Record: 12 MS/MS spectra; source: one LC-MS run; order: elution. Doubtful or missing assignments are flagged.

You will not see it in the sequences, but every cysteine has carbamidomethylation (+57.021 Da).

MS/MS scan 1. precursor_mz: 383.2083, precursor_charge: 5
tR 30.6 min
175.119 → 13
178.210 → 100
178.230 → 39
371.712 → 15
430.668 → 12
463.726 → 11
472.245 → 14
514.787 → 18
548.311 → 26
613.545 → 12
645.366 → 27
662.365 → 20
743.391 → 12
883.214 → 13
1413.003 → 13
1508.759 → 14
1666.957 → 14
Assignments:
y1 +R	175.119
y5	548.311
y6 +P	645.366
y7^2+ +P	371.712
b13	1508.759
Suggested sequence: KK(+114.04)GEPHHELPPGSTKR
Probability: 0.50
Other contenders: K(+114.04)KGEPHHELPPGSTKR 0.40
Protein's organism: Homo sapiens
Precursor neutral mass: 1911.005 Da

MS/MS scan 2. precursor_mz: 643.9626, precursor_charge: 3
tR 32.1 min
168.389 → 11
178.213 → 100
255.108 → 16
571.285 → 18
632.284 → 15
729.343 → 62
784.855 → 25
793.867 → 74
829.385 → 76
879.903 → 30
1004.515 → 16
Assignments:
y8^2+	571.285
y11^2+ +GCV	729.343
y12^2+ +E	793.867
y13^2+ +A	829.385
y14^2+ +T	879.903
y12-H2O^2+	784.855
b3-H2O	255.108
Suggested sequence: GNTAEGCVHETQEK(+114.04)QK
Probability: 0.55
Other contenders: GNTAEGCVHETQEKQK(+114.04) 0.35
Protein's organism: Homo sapiens
Precursor neutral mass: 1928.866 Da

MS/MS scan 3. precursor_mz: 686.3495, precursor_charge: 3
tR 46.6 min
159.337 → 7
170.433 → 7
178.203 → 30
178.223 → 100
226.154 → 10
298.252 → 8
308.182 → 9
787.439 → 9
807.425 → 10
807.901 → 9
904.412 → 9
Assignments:
y5	787.439
y12^2+	807.425
Suggested sequence: MSPKPELTEEQK(+114.04)QEIR
Probability: 0.55
Other contenders: anything else 0.45
Precursor neutral mass: 2056.027 Da

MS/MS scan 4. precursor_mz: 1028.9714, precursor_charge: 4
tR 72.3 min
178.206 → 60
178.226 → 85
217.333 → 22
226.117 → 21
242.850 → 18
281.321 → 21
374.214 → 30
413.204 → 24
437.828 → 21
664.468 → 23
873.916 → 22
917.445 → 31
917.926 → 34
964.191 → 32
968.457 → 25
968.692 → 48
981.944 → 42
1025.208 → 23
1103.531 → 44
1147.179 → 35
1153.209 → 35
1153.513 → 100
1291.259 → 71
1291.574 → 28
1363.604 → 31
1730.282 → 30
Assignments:
y3 +QAR	374.214
y16^2+	873.916
y17^2+ +S	917.445
y18^2+ +E	981.944
y24^2+	1363.604
b30-H2O^2+	1730.282
Suggested sequence: DK(+114.04)PSVEPVEEYDYEDLKESSNSVSNHQLSGFDQAR
Probability: 0.50
Other contenders: DKPSVEPVEEYDYEDLK(+114.04)ESSNSVSNHQLSGFDQAR 0.10; anything else 0.40
Precursor neutral mass: 4111.856 Da

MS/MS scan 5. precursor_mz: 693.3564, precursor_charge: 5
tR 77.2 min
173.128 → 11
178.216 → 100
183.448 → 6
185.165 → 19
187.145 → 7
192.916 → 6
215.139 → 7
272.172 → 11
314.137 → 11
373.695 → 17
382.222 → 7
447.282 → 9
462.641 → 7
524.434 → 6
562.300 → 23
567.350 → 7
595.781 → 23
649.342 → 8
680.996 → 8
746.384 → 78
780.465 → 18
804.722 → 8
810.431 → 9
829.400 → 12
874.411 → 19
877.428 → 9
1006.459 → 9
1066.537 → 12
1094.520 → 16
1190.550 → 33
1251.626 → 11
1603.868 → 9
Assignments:
y5	562.300
y6 +S	649.342
y7 +P	746.384
y7^2+	373.695
y8 +M	877.428
y9 +E	1006.459
y11 +PS	1190.550
y11^2+	595.781
b5	567.350
b7 +VN	780.465
b8^2+ +L	447.282
b7-NH3^2+	382.222
a2	185.165
internal-PSE	314.137
Suggested sequence: VLKEPVNLEGDDTSLIHGK(+114.04)IPSEMPSPNFGK
Probability: 0.85
Other contenders: VLK(+114.04)EPVNLEGDDTSLIHGKIPSEMPSPNFGK 0.05
Bond coverage: 9 of 30
Protein's organism: Homo sapiens
Precursor neutral mass: 3461.746 Da
Order taken from the database: V1-P5, V6-N7, E9-I20, P21-S22, P27-K31

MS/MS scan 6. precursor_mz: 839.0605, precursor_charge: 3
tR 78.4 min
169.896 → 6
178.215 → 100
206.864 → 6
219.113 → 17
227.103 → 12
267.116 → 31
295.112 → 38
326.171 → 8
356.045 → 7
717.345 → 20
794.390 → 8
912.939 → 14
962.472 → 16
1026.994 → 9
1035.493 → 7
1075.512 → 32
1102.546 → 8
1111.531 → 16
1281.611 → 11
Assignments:
y6	794.390
y9 +NMK(+114.04)	1281.611
y14^2+	912.939
y15^2+ +V	962.472
y16^2+ +E	1026.994
y17^2+ +P	1075.512
y17^3+	717.345
b2 +YM	295.112
a2	267.116
internal-PE	227.103
internal-PEV	326.171
Suggested sequence: YMAPEVLDDSINMK(+114.04)HFESFK
Probability: 0.90
Bond coverage: 7 of 19
Protein's organism: Homo sapiens
Precursor neutral mass: 2514.160 Da
Order taken from the database: Y1-M2, L7-I11, N12-K14, H15-K20

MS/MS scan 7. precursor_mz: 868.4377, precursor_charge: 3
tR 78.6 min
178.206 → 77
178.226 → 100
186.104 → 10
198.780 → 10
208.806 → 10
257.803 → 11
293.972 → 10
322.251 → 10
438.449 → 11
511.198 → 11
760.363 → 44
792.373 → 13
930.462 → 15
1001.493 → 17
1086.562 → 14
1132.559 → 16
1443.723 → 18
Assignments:
y6	760.363
y8 +AV	930.462
y9 +A	1001.493
y10 +M	1132.559
y13 +PTL	1443.723
Suggested sequence: GSK(+114.04)GDCTVLKPTLMAAVPEIMDR
Probability: 0.40
Other contenders: GSKGDCTVLK(+114.04)PTLMAAVPEIMDR 0.20; anything else 0.40
Precursor neutral mass: 2602.291 Da

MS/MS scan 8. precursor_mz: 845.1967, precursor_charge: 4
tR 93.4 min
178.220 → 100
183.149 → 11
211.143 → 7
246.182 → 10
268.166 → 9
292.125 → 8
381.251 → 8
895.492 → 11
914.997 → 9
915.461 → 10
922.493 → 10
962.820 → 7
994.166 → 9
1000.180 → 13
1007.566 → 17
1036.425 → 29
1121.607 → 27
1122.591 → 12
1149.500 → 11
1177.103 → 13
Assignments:
y2 +VK	246.182
y9	1036.425
y10 +L	1149.500
b3 +IGP	268.166
b4 +I	381.251
b9	895.492
y20-NH3^2+	1177.103
Suggested sequence: IGPILDTNALQGEVKPVLQK(+114.04)LGQDEDMDVK
Probability: 0.40
Other contenders: IGPILDTNALQGEVK(+114.04)PVLQKLGQDEDMDVK 0.20; anything else 0.40
Precursor neutral mass: 3376.758 Da

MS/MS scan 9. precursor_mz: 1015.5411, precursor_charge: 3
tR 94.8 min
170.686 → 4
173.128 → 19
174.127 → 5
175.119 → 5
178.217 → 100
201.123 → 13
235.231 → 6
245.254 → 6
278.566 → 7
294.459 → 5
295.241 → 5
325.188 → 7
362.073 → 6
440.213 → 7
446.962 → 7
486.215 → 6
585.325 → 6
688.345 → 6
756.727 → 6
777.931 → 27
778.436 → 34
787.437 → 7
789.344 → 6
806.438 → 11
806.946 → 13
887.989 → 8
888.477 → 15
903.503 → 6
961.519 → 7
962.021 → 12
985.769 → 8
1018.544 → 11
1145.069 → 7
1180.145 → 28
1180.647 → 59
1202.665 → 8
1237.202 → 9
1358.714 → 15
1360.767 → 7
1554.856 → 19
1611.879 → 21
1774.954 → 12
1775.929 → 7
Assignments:
y1 +R	175.119
y11	1202.665
y13 +GT	1360.767
y15 +PP	1554.856
y15^2+	777.931
y16 +G	1611.879
y16^2+	806.438
y17 +Y	1774.954
y17^2+	887.989
y18^2+ +F	961.519
y22^2+	1180.145
b2 +SL	201.123
b5-H2O	440.213
a2	173.128
internal-LPN	325.188
y15^2+ M+1	778.436
y16^2+ M+1	806.946
y18^2+ M+1	962.021
y22^2+ M+1	1180.647
Suggested sequence: SLEGADLPNLLFYGPPGTGK(+114.04)TSTILAAAR
Probability: 0.90
Bond coverage: 9 of 28
Protein's organism: Homo sapiens
Precursor neutral mass: 3043.601 Da
Order taken from the database: S1-L2, E3-L7, P8-L11, G17-T18, G19-A28

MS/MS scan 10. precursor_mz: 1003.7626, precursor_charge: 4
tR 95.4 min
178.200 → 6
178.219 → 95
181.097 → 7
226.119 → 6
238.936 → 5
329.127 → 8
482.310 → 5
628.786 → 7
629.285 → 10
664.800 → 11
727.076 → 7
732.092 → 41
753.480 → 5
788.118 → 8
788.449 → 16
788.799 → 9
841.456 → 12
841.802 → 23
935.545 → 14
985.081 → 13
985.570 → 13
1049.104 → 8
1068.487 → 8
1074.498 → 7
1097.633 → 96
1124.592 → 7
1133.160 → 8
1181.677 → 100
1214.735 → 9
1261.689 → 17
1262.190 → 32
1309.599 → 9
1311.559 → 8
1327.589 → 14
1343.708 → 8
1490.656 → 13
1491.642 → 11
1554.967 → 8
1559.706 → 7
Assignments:
y9	1214.735
y15^2+	935.545
y16^2+ +V	985.081
y17^2+ +Q	1049.104
y18^2+ +P	1097.633
y18^3+	732.092
y19^2+ +A	1133.160
y20^2+ +P	1181.677
y20^3+	788.118
y21^2+ +C	1261.689
y21^3+	841.456
b12	1068.487
b15 +MGA	1327.589
b16 +Y	1490.656
b15-H2O	1309.599
internal-PQ	226.119
internal-CPA	329.127
y20^3+ M+1	788.449
y21^2+ M+1	1262.190
Suggested sequence: LLEGDGGPNTGGMGAYCPAPQVSNDLLLK(+114.04)IKDTVLQR
Probability: 0.45
Other contenders: LLEGDGGPNTGGMGAYCPAPQVSNDLLLKIK(+114.04)DTVLQR 0.40
Protein's organism: Homo sapiens
Precursor neutral mass: 4011.021 Da

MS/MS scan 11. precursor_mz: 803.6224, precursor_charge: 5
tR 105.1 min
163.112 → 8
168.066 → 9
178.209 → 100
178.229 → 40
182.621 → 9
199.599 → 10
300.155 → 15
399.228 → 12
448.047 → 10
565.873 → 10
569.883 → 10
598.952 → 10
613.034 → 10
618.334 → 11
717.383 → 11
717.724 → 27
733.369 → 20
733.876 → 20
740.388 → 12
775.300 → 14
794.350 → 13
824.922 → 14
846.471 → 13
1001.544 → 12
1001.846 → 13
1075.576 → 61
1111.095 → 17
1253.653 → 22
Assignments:
y7	846.471
y19^2+	1075.576
y19^3+	717.383
y20^2+ +A	1111.095
b3 +VAE	300.155
b12	1253.653
b14^2+ +PD	733.369
b16-NH3^2+	824.922
b14^2+ M+1	733.876
Suggested sequence: VAEQVGIDRGDIPDLSQAPSSLLDALEQHLASLEGK(+114.04)K
Probability: 0.55
Other contenders: VAEQVGIDRGDIPDLSQAPSSLLDALEQHLASLEGKK(+114.04) 0.05; anything else 0.40
Precursor neutral mass: 4013.076 Da

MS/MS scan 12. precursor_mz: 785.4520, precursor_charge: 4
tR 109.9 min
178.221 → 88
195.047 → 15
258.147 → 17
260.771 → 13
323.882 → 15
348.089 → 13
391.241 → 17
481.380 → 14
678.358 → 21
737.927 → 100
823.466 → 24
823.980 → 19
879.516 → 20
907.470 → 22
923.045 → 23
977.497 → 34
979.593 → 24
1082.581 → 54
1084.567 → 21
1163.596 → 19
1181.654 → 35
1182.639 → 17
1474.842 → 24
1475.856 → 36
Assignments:
y3 +MLK	391.241
y12	1474.842
y12^2+	737.927
y15^2+ +LGL	879.516
y16^2+ +S	923.045
y17^2+ +I	979.593
b10	1082.581
b11 +V	1181.654
b16-H2O^2+	823.980
internal-SLG	258.147
y12 M+1	1475.856
Suggested sequence: KLPIDVTEGEVISLGLPFGK(+114.04)VTNLLMLK
Probability: 0.55
Other contenders: anything else 0.45
Precursor neutral mass: 3137.779 Da

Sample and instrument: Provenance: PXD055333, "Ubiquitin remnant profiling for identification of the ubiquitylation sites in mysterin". Sample source (organism): Homo sapiens. The sample: strain: HEK293T; material: cells; genotype: mysterin RING finger and RZ finger mutant (H4014N/H4509A) overexpression; extract: K-ε-GG ubiquitin remnant peptide enrichment. Peptides were produced with trypsin as the protease. Tandem mass spectra were obtained on Orbitrap Fusion Lumos by means of HCD fragmentation.